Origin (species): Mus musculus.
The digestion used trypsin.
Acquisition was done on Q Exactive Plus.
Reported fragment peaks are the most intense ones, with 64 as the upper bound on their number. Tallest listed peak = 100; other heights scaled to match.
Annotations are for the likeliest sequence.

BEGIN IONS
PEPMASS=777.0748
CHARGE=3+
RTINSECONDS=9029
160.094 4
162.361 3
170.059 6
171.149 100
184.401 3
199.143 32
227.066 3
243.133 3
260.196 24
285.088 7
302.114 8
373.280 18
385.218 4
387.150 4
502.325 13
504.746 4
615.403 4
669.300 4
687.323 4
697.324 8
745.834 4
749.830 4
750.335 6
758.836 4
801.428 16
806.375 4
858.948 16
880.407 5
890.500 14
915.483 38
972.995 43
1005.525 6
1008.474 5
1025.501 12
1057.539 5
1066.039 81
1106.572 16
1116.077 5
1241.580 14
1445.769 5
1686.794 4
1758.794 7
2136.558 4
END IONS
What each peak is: 260.196 (y2); 373.280 (y3); 502.325 (y4); 615.403 (y5); 890.500 (y7); 1005.525 (y8); 1106.572 (y9); 801.428 (y13 2+); 858.948 (y14 2+); 915.483 (y15 2+); 972.995 (y16 2+); 1066.039 (y17 2+); 199.143 (b2); 385.218 (b3); 171.149 (a2); 243.133 (int. LE); 302.114 (int. WD)
Leading candidate: VVWDLDRPLETDC(pam)TLELLK
ID confidence: likely
Alternatives: none found
Observed mass: 2328.203 Da